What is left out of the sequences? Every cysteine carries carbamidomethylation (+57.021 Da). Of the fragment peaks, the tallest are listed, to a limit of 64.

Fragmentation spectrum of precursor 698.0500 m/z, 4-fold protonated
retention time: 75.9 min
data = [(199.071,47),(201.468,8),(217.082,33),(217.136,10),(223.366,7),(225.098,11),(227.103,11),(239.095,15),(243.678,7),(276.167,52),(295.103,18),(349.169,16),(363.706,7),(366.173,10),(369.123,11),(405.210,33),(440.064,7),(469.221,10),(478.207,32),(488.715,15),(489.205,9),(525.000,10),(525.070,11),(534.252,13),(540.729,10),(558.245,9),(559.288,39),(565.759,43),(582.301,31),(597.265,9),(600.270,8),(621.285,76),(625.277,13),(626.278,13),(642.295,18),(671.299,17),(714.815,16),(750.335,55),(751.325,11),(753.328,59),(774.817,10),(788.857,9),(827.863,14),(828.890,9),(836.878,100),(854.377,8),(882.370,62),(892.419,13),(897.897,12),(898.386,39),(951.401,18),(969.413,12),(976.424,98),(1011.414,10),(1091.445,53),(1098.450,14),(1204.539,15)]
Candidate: EATGHFQESEPFSHIDPEESEETR as its M+1 isotope (confidence 90%)
PTMs: none
Chemical formula: C118H170N32O47
Calculated monoisotopic mass: 2787.1896 Da
Share of listed intensity explained: 72%
Bonds covered: 11 of 23
Protein: Condensin complex subunit 1 (NCAPD2, Q15021)
Organism: Homo sapiens
Order taken from the database: E1-E10, P11-F12, P17-E18, T23-R24
Assignments: {"y(14)++": 836.88, "y(8)": 976.42, "y(5)": 621.29, "b(8)-H2O": 882.37, "b(7)-H2O": 753.33, "y(6)": 750.34, "y(9)": 1091.45, "y(2)": 276.17, "ES-H2O internal": 199.07, "b(16)-NH3++": 898.39, "ES internal": 217.08, "y(3)": 405.21, "b(5)-H2O": 478.21, "PFSHI internal": 582.30, "y(11)++": 671.30, "y(12)++": 714.82, "y(10)": 1204.54, "y(8)++": 488.72, "y(14)-H2O++": 827.86, "b(10)-H2O": 1098.45, "b(6)-H2O M+1": 626.28, "y(4)": 534.25, "b(6)-H2O": 625.28, "b(9)-H2O": 969.41, "b(16)-H2O++": 897.90, "EP internal": 227.10, "SH internal": 225.10, "PFSH internal": 469.22}

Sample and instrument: The origin of the sample is Homo sapiens. The sample: material: cord blood-derived erythroid cells; fraction: SCX fraction 3; method: Q Exactive, label-free. The peptides result from digestion with trypsin. For these spectra the fragmentation method was HCD.